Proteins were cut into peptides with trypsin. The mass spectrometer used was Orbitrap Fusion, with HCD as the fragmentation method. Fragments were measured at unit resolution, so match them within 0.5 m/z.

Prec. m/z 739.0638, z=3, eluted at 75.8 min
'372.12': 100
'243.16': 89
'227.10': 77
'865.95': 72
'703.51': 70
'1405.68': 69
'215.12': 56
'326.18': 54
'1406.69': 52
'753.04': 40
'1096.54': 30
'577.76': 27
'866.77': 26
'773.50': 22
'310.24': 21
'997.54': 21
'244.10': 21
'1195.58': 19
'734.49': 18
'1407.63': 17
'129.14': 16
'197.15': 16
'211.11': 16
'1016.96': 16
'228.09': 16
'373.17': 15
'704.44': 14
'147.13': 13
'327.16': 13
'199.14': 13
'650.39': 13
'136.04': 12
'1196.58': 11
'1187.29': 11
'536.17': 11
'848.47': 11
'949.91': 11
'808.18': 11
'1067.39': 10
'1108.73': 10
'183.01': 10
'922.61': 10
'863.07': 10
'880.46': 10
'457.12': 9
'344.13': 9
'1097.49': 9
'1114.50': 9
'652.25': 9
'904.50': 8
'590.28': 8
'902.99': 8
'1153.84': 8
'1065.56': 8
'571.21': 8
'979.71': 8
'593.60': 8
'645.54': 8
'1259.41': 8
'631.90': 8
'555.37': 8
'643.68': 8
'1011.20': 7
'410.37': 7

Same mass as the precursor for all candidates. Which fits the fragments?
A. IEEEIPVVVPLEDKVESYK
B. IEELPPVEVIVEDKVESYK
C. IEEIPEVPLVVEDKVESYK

IEEIPEVPLVVEDKVESYK (C). Matched ions (b and y): 11 for A, 10 for B and 13 for C.

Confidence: 99%
Marked peaks: {"129.14": "y1-H2O", "136.04": "Y immonium", "147.13": "y1", "199.14": "y3++", "215.12": "a2", "243.16": "b2", "310.24": "y2", "344.13": "a3", "372.12": "b3", "373.17": "b3 iso1", "577.76": "y15+++", "703.51": "y12++", "753.04": "y13++", "865.95": "y15++", "922.61": "y16++", "997.54": "y8", "1096.54": "y9", "1097.49": "y9 iso1", "1195.58": "y10", "1196.58": "y10 iso1", "1405.68": "y12", "1406.69": "y12 iso1"}